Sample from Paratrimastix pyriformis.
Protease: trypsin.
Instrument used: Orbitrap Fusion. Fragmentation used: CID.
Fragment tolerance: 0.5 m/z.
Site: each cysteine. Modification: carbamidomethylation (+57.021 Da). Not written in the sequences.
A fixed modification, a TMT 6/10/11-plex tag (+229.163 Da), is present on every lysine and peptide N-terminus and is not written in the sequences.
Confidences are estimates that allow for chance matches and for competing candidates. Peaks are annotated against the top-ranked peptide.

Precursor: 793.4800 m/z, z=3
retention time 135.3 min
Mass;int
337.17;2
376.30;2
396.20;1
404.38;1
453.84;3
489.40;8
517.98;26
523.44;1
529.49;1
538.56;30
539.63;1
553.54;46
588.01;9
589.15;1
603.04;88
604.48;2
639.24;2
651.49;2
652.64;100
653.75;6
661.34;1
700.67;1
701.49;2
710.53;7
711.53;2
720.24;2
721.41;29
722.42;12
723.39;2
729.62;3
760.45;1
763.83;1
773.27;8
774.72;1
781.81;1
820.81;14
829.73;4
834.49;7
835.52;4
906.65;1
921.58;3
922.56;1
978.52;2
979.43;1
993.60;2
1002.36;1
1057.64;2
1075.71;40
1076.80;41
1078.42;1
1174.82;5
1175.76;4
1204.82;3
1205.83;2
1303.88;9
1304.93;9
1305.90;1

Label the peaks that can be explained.
  376.30 y1 +K
  721.41 y4 +PTF
  834.49 y5 +L
  921.58 y6 +S
  978.52 y7 +G
  1075.71 y8 +P
  538.56 y8(2+)
  1174.82 y9 +V
  588.01 y9(2+)
  710.53 b6
  453.84 b8(2+) +PV
  517.98 b10(2+) +AG
  553.54 b11(2+) +A
  1204.82 b12 +V
  603.04 b12(2+)
  1303.88 b13 +V
  652.64 b13(2+)
  729.62 b15(2+) +PG
  773.27 b16(2+) +S
  829.73 b17(2+) +L
  820.81 b17-H2O(2+)
  711.53 b6 isotope
  722.42 y4 isotope
  835.52 y5 isotope
  922.56 y6 isotope
  979.43 y7 isotope
  1175.76 y9 isotope
  1205.83 b12 isotope

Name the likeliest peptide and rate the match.
AAPVAAPVAGAVVPGSLPTFK
ID confidence: 0.99
Also possible: none

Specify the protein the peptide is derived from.
GTP-binding nuclear protein (PAPYR_169, A0ABQ8UYU6), residues 16 to 36.

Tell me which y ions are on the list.
y1, y4, y5, y6, y7, y8 and y9.